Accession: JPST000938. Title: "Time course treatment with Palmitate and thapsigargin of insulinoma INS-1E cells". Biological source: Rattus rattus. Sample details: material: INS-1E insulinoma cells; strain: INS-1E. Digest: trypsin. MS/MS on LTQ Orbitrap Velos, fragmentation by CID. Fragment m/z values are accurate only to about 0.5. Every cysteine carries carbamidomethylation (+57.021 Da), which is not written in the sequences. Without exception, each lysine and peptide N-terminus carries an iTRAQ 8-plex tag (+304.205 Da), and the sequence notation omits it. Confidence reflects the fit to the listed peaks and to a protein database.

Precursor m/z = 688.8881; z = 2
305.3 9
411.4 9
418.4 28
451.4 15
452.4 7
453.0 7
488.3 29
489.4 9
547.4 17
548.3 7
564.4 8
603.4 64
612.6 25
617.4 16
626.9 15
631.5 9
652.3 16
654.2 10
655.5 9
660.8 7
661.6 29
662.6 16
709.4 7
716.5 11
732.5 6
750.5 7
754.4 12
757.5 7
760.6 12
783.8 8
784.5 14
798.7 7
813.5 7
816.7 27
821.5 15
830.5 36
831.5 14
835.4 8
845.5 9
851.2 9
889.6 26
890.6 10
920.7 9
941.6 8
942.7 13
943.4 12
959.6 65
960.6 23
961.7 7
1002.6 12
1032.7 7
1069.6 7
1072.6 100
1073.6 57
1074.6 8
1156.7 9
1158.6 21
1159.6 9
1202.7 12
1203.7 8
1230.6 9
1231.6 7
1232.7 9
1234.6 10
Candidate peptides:
1) LENVELAER	confident, 99%
Molecular formula: C52[13C]7H101N16[15N]O20
Calculated mass: 1375.7614 Da
Mass error: +0.2 ppm
Bond coverage: 7 of 8
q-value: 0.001
Observed mass: 1375.762 Da
Interpreted peaks: {"b1": 418.4, "y4": 488.3, "y4 isotope": 489.4, "b2": 547.4, "b2 isotope": 548.3, "y5": 617.4, "b3": 661.6, "b3 isotope": 662.6, "y6": 716.5, "a4": 732.5, "b4": 760.6, "y7-NH3": 813.5, "y7": 830.5, "y7 isotope": 831.5, "b5": 889.6, "b5 isotope": 890.6, "y8-H2O": 941.6, "y8": 959.6, "y8 isotope": 960.6, "b6": 1002.6, "b8": 1202.7, "b8 isotope": 1203.7}